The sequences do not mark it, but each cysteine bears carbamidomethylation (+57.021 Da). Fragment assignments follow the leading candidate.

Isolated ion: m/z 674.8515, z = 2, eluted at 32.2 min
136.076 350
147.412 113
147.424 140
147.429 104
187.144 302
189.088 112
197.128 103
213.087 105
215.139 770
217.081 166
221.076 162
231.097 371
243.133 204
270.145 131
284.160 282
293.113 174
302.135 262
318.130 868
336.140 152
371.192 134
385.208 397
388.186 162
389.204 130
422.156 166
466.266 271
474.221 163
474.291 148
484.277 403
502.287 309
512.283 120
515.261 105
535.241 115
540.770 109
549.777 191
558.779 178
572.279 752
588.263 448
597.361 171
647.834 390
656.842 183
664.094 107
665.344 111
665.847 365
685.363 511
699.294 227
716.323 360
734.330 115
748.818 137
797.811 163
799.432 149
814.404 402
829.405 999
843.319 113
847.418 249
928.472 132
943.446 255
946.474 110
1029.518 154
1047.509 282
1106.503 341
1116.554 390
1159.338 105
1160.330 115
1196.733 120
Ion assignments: 829.405 [y8-H2O]; 318.130 [y3-H2O]; 215.139 [b2]; 588.263 [y6-H2O]; 484.277 [b5-H2O]; 385.208 [b4-H2O]; 1116.554 [y11-H2O]; 231.097 [y2-H2O]; 665.847 [parent-H2O++]; 716.323 [y7-H2O]; 502.287 [b5]; 187.144 [a2]; 284.160 [b3-H2O]; 847.418 [y8]; 597.361 [b6-H2O]; 217.081 [int SE]; 474.221 [y5-H2O]; 1029.518 [y10-H2O]; 336.140 [y3]; 474.291 [a5]; 928.472 [y9-H2O]; 389.204 [int TSTV]; 734.330 [y7]; 189.088 [int TS]; 197.128 [b2-H2O]
Potential peptides:
* LTSTVLQNGVSET (confidence 90%)
Modifications: none; Formula: C56H97N15O23; Theoretical neutral mass: 1347.6882 Da; Explained intensity: 51%; Measured neutral mass: 1347.688 Da

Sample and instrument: Which fragmentation method? HCD. These are synthetic peptides, not a digest.